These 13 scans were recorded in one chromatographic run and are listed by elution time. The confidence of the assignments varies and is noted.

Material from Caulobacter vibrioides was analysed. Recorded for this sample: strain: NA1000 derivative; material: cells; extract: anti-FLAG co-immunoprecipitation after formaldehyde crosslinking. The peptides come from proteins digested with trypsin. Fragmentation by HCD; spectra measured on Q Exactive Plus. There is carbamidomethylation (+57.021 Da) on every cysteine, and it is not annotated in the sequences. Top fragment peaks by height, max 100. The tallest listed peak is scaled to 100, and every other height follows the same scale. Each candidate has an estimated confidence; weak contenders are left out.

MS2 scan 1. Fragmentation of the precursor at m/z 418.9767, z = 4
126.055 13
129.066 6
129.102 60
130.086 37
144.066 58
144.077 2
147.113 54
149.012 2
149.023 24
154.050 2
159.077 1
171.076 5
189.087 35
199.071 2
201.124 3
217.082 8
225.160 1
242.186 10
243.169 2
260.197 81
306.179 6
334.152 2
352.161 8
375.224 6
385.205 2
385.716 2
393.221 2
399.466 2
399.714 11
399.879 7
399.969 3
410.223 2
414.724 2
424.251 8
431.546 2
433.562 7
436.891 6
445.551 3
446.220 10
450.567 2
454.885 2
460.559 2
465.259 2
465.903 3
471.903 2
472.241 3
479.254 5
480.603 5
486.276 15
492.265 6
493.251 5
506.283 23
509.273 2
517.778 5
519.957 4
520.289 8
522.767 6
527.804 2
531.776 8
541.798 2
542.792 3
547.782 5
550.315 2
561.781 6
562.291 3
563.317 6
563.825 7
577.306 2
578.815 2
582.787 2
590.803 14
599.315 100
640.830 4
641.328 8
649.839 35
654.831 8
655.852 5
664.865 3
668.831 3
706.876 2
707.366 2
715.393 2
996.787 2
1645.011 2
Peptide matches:
  DTGELRRPHHVDLK - 0.99
Source protein: Large ribosomal subunit protein bL32 (rpmF, B8GW65) | Species: Caulobacter vibrioides
Annotated peaks:
- y1-H2O, 129.102
- y1-NH3, 130.086
- y1, 147.113
- a2, 189.087
- b2-H2O, 199.071
- b2, 217.082
- y2-H2O, 242.186
- y2-NH3, 243.169
- y2, 260.197
- y5(2+), 306.179
- internal-HVD, 352.161
- y3, 375.224
- b7(2+), 414.724
- y10(3+), 424.251
- b11(3+), 433.562
- b12(3+), 471.903
- b12(3+) M+1, 472.241
- y12(3+), 486.276
- y13(3+), 519.957
- y13(3+) M+1, 520.289
- b9-H2O(2+), 522.767
- b9(2+), 531.776
- b11-H2O(2+), 640.830
- b11-NH3(2+), 641.328
- b11(2+), 649.839

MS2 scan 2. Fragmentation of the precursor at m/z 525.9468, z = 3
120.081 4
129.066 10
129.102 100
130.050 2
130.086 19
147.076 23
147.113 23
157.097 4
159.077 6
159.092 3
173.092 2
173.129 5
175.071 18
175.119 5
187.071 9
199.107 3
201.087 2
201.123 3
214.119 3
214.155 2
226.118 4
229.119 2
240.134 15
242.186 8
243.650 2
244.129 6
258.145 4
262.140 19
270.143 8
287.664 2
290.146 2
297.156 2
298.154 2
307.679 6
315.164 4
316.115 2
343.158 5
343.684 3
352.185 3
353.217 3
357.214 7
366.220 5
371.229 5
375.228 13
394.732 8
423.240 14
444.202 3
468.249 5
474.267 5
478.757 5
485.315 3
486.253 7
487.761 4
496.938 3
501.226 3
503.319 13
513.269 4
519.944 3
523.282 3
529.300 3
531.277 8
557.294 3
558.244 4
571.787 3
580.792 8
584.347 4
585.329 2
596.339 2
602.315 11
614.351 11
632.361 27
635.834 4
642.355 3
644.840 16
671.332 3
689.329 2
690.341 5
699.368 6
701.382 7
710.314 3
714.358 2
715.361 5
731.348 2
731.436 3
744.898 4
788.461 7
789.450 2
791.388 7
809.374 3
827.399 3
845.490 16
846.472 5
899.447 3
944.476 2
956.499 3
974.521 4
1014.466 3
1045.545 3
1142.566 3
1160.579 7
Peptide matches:
  SSLKDAEGGVEKLDK - 0.99
Source protein: TraB superfamily protein (CCNA_02312, A0A0H3CA42) | Species: Caulobacter vibrioides
Annotated peaks:
- y1-H2O, 129.102
- y1-NH3, 130.086
- a2, 147.076
- y1, 147.113
- internal-GV, 157.097
- internal-DA-CO, 159.077
- internal-AE-CO, 173.092
- internal-SL-CO, 173.129
- b2, 175.071
- internal-DA, 187.071
- internal-AE, 201.087
- internal-SL, 201.123
- internal-GGV, 214.119
- internal-VE, 229.119
- internal-EK-H2O, 240.134
- internal-LK, 242.186
- y4-NH3(2+), 243.650
- y2-H2O, 244.129
- internal-EK, 258.145
- y2, 262.140
- b3-H2O, 270.143
- y5-H2O(2+), 307.679
- internal-KDA, 315.164
- internal-DAE, 316.115
- internal-EGGV, 343.158
- internal-EKL-H2O, 353.217
- y3-H2O, 357.214
- y6(2+), 366.220
- internal-EKL, 371.229
- y3, 375.228
- y7(2+), 394.732
- y8(2+), 423.240
- y9-H2O(2+), 478.757
- internal-EKLD, 486.253
- y9(2+), 487.761
- y14(3+), 496.938
- y4, 503.319
- b5-H2O, 513.269
- parent-H2O(3+), 519.944
- y10(2+), 523.282
- b5, 531.277
- y11-H2O(2+), 571.787
- y11(2+), 580.792
- b6, 602.315
- y5-H2O, 614.351
- y5, 632.361
- y12-H2O(2+), 635.834
- y12(2+), 644.840
- y13(2+), 701.382
- b14(2+), 715.361
- y6, 731.436
- y14(2+), 744.898
- b10, 944.476
- y9-H2O, 956.499
- y9, 974.521
- y10, 1045.545
- y11-H2O, 1142.566
- y11, 1160.579
Probably mixed in: WKGENVATSEVAER (3+, m/z 525.93): y1 175.119, y4 474.267, y6 690.341, b6 714.358, y7 791.388

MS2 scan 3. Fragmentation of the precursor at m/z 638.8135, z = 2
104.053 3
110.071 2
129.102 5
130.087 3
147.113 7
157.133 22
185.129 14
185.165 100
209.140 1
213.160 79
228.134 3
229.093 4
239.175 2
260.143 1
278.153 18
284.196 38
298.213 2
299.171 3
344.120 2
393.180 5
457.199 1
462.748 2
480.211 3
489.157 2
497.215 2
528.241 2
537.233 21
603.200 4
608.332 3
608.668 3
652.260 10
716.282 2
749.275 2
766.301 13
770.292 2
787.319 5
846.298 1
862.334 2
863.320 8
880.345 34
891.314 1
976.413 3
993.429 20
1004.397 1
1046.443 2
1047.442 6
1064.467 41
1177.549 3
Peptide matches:
  VLALNNDGSDMK - 0.99
Source protein: Acylamino-acid-releasing enzyme (CCNA_03355, A0A0H3CC42) | Species: Caulobacter vibrioides
Annotated peaks:
- imm M, 104.053
- y1-H2O, 129.102
- y1-NH3, 130.087
- y1, 147.113
- internal-LA-CO, 157.133
- internal-LA, 185.129
- a2, 185.165
- b2, 213.160
- internal-LN, 228.134
- internal-NN, 229.093
- y2-H2O, 260.143
- y2, 278.153
- b3, 284.196
- internal-LAL, 298.213
- internal-ALN, 299.171
- internal-NND, 344.120
- y3, 393.180
- y4, 480.211
- y9(2+), 497.215
- y5, 537.233
- y6, 652.260
- y7-NH3, 749.275
- y7, 766.301
- y8-H2O, 862.334
- y8-NH3, 863.320
- y8, 880.345
- y9, 993.429
- y10-NH3, 1047.442
- y10, 1064.467
- y11, 1177.549

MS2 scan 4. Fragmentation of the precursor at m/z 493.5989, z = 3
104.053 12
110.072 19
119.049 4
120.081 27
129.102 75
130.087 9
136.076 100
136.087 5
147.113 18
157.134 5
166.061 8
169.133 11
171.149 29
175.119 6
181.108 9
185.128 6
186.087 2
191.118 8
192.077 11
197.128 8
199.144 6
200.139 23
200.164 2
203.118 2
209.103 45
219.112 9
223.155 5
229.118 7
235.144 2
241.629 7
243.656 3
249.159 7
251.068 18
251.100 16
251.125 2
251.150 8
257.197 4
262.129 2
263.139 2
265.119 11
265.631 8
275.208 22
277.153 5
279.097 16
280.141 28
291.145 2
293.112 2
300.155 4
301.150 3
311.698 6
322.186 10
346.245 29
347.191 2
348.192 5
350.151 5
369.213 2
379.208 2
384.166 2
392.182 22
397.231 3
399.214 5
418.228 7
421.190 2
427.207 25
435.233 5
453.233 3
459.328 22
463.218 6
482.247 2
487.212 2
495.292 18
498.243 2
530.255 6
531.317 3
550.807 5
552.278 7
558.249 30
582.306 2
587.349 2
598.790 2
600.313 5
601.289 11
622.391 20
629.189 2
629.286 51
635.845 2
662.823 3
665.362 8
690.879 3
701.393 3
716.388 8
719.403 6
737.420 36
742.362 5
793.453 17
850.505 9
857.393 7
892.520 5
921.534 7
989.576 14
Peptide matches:
  AHAFMALDYLAKK - 0.99
Source protein: N-acyl-L-amino acid amidohydrolase (CCNA_02540, A0A0H3C9C6) | Species: Caulobacter vibrioides
Annotated peaks:
- imm M, 104.053
- imm H, 110.072
- imm F, 120.081
- y1-H2O, 129.102
- y1-NH3, 130.087
- imm Y, 136.076
- y1, 147.113
- internal-AL-CO, 157.134
- a2, 181.108
- internal-AL, 185.128
- internal-AF-CO, 191.118
- internal-AK, 200.139
- b2, 209.103
- internal-AF, 219.112
- internal-LD, 229.118
- internal-YL-CO, 249.159
- y2-H2O, 257.197
- b3-H2O, 262.129
- y2, 275.208
- internal-YL, 277.153
- internal-DY, 279.097
- b3, 280.141
- internal-ALD, 300.155
- y5(2+), 311.698
- y3, 346.245
- internal-YLA, 348.192
- internal-AFM, 350.151
- y6(2+), 369.213
- internal-LDY, 392.182
- a4, 399.214
- internal-AFMA, 421.190
- b4, 427.207
- y4, 459.328
- internal-ALDY, 463.218
- internal-HAFM, 487.212
- a5, 530.255
- b5, 558.249
- a6, 601.289
- y5, 622.391
- b6, 629.286
- y11(2+), 635.845
- y6-H2O, 719.403
- y6, 737.420
- b7, 742.362
- y7, 850.505
- b8, 857.393
- y8, 921.534
Probably mixed in: VVYEPVKITEFR (3+, m/z 493.95): y1 175.119, b2 199.144, y2 322.186, y4 552.278, y5 665.362, y6 793.453, y7 892.520, y8 989.576

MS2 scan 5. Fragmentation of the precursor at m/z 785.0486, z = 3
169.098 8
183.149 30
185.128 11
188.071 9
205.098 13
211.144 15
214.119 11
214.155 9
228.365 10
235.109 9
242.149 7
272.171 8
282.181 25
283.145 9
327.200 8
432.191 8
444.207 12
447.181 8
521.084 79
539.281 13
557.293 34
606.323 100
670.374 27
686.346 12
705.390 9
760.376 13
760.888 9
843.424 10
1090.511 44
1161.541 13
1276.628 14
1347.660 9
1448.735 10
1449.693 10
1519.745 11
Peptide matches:
  AGMTM[Oxidation]VNLATAGVDYHVPFGGTK - 0.55
  AGM[Oxidation]TMVNLATAGVDYHVPFGGTK - 0.35
Source protein: Alpha-ketoglutaric semialdehyde dehydrogenase xylA (xylA, A0A0H3C801) | Species: Caulobacter vibrioides
Annotated peaks, assuming the first:
- internal-VNL, 327.200
- y6, 606.323
- y7, 705.390
- y15(2+), 760.376
- y12, 1276.628
- y13, 1347.660
- y15, 1519.745

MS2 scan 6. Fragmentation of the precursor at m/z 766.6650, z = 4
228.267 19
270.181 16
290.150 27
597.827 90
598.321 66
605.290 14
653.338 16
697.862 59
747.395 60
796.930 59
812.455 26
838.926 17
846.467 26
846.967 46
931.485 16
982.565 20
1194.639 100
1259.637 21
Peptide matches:
  STGPYVGVIGVNDIVVVAEPDAVLVCHRK - 0.90
Source protein: mannose-1-phosphate guanylyltransferase (CCNA_03733, A0A0H3CDV9) | Species: Caulobacter vibrioides
Annotated peaks:
- internal-GVI, 270.181
- y10(2+), 597.827
- b6, 605.290
- y11-H2O(2+), 653.338
- y12(2+), 697.862
- y13(2+), 747.395
- y14(2+), 796.930
- y6, 812.455
- y15(2+), 846.467
- y15(2+) M+1, 846.967
- b10, 931.485
- y8, 982.565
- y10, 1194.639
- b13, 1259.637

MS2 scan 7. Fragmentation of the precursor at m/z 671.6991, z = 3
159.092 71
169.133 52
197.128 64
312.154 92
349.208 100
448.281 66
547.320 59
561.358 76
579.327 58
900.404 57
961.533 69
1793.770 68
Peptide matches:
  VATSPESLAPVDWVLVTTK - 0.90
Source protein: 2-dehydropantoate 2-reductase (CC_0261, Q9ABG6) | Species: Caulobacter vibrioides
Annotated peaks:
- imm W, 159.092
- internal-PV-CO, 169.133
- internal-PV, 197.128
- internal-PVD, 312.154
- y3, 349.208
- y4, 448.281
- y5, 561.358
- y10(2+), 579.327
- y8, 961.533

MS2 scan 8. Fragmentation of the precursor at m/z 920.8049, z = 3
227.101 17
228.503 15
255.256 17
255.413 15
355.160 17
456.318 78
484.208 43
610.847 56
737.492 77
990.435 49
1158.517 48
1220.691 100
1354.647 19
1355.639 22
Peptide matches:
  APSYWGGAEAPAPVWPEGAEPLAPLVK - 0.60
Annotated peaks:
- internal-PE, 227.101
- internal-PEGA, 355.160
- y4, 456.318
- y12(2+), 610.847
- y7, 737.492
- b10, 990.435
- b12, 1158.517
- y12, 1220.691
- b14, 1354.647

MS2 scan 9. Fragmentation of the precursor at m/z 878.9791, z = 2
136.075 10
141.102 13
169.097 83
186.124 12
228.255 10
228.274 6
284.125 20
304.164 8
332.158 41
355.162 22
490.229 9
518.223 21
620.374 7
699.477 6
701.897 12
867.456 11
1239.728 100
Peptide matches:
  GEPAYPSENILNVLLK - 0.90
Source protein: MA superfamily peptidase (CCNA_01122, A0A0H3C6I6) | Species: Caulobacter vibrioides
Annotated peaks:
- imm Y, 136.075
- internal-PA-CO, 141.102
- internal-PA, 169.097
- b3, 284.125
- internal-PAY, 332.158
- b4, 355.162
- a5, 490.229
- b5, 518.223
- y11(2+), 620.374
- y6, 699.477
- y12(2+), 701.897
- y11, 1239.728

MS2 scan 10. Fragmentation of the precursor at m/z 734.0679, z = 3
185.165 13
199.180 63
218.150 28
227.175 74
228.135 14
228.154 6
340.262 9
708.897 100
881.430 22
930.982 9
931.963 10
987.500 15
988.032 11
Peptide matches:
  ILIVDDDPGIRDVVSDFLAK - 0.90
Source protein: Regulatory protein VirG (CCNA_01240, A0A0H3C6V8) | Species: Caulobacter vibrioides
Annotated peaks:
- a2, 199.180
- y2, 218.150
- b2, 227.175
- b3, 340.262
- y13(2+), 708.897
- y16(2+), 881.430
- y17(2+), 930.982
- y18(2+), 987.500

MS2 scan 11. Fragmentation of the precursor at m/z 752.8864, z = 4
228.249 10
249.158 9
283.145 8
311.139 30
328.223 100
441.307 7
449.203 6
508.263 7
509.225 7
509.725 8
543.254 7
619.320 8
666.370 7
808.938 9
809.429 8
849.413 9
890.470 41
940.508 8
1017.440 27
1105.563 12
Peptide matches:
  SANCLKNDNIVYIGDLIQKTEAEMLR - 0.90
Source protein: DNA-directed RNA polymerase subunit alpha (rpoA, B8H4F8) | Species: Caulobacter vibrioides
Annotated peaks:
- internal-YIGD, 449.203
- b9(2+), 509.225
- b9(2+) M+1, 509.725
- y5, 619.320
- y11(2+), 666.370
- y14(2+), 808.938
- y7, 849.413
- y15(2+), 890.470
- b9, 1017.440
- y9, 1105.563

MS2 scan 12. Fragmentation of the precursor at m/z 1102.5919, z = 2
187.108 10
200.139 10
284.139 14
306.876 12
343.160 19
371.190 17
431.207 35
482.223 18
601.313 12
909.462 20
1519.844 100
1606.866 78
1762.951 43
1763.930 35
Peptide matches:
  QVDVGVSPSVLTIATINMGFR - 0.90
Source protein: N-acyl-L-amino acid amidohydrolase (CCNA_02540, A0A0H3C9C6) | Species: Caulobacter vibrioides
Annotated peaks:
- internal-VS, 187.108
- a2, 200.139
- b3, 343.160
- internal-VDVG, 371.190
- b5-NH3, 482.223
- y8, 909.462
- y14, 1519.844
- y15, 1606.866
- y17, 1762.951

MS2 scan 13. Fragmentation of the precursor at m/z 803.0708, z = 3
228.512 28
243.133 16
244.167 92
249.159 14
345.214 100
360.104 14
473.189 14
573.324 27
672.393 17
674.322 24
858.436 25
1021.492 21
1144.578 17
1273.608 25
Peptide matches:
  MTLEQAIAYIEDDELVEVTPK - 0.90
Source protein: Large ribosomal subunit assembly factor BipA (bipA, A0A0H3C6J8) | Species: Caulobacter vibrioides
Annotated peaks:
- internal-LE, 243.133
- y2, 244.167
- y3, 345.214
- internal-EDD, 360.104
- internal-IEDD, 473.189
- y5, 573.324
- y6, 672.393
- b6, 674.322
- b8, 858.436
- b9, 1021.492
- y10, 1144.578
- y11, 1273.608